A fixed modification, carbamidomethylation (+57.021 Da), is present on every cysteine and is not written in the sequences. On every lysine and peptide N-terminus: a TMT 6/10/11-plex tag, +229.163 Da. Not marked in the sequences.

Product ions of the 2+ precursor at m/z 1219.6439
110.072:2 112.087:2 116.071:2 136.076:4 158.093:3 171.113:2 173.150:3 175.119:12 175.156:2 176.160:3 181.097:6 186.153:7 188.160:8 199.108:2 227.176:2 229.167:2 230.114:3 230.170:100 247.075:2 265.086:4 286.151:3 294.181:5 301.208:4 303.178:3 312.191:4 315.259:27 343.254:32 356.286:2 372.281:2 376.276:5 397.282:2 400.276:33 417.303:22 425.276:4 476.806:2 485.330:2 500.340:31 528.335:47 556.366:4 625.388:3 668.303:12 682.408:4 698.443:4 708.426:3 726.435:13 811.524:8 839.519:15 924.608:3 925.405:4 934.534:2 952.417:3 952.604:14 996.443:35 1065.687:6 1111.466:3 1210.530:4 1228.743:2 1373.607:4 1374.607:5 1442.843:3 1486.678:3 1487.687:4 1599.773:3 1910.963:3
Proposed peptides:
  IGQPTLLLYVDAGAETM[+31.9898]TQR - very likely
PTMs: dioxidation on M17
Chemical formula: C103[13C]4H177N26[15N]O35S
Calculated monoisotopic mass: 2437.2726 Da
Precursor mass error: +0.3 ppm
Bond coverage: 15 of 19
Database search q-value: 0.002
Source protein: Adenylate kinase isoenzyme 1 (Ak1, Q9R0Y5)
Interpreted peaks: 112.087 = imm. R-NH3, 136.076 = imm. Y, 158.093 = y1-NH3, 171.113 = internal-PT-CO, 175.119 = y1, 181.097 = internal-PT-H2O, 199.108 = internal-PT, 227.176 = internal-LL, 230.114 = internal-TQ, 230.170 = tag ion, 247.075 = internal-TM[+31.9898]-H2O, 265.086 = internal-TM[+31.9898], 286.151 = y2-NH3, 294.181 = internal-PTL-H2O, 303.178 = y2, 312.191 = internal-PTL, 315.259 = a1, 343.254 = b1, 372.281 = a2, 400.276 = b2, 425.276 = internal-PTLL, 500.340 = a3, 528.335 = b3, 625.388 = b4, 668.303 = y5, 698.443 = a5, 708.426 = b5-H2O, 726.435 = b5, 811.524 = a6, 839.519 = b6, 924.608 = a7, 925.405 = y8, 952.604 = b7, 996.443 = y9, 1065.687 = b8, 1111.466 = y10, 1210.530 = y11, 1228.743 = b9, 1373.607 = y12, 1374.607 = y12 isotope, 1442.843 = b11, 1486.678 = y13, 1487.687 = y13 isotope, 1599.773 = y14, 1910.963 = y17

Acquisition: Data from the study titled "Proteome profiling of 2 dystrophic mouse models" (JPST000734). The origin of the sample is Mus musculus. Recorded for this sample: strain: C57BL/6 background; material: tibialis anterior muscle; health: mixed: healthy and Duchenne muscular dystrophy models; multiplexed genotypes: wild type, mdx, mdx52 (3 mice each); fraction: IEF fraction 39. The digestion used trypsin. Instrument: Q Exactive (fragmentation by HCD).